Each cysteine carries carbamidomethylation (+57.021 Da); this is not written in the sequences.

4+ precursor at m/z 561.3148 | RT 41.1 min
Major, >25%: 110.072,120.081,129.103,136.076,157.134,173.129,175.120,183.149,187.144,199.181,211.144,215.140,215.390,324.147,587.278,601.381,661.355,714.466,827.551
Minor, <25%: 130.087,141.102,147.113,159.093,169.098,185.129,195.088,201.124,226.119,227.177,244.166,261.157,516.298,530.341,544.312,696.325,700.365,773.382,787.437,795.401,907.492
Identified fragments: 175.12 y1 | 530.34 y4 | 601.38 y5 | 714.47 y6 | 827.55 y7 | 227.18 b2 | 199.18 a2 | 110.07 immonium H | 120.08 immonium F
Interpretation: IIALGHSGFEM[Oxidation]DKLIAQKVR [probable]
Precursor mass error: -0.1 ppm; Explained intensity: 34%; Backbone bonds with an ion: 6 of 19; From protein: 5'-nucleotidase (NT5E, P21589); Protein's organism: Homo sapiens; Precursor neutral mass: 2241.230 Da

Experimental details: Sample origin: Homo sapiens. Sample details: material: nucleus pulposus cells; extract: co-immunoprecipitate, SDS-PAGE in-gel digest. The enzyme used for digestion was trypsin. Instrument: Q Exactive; fragmentation: HCD.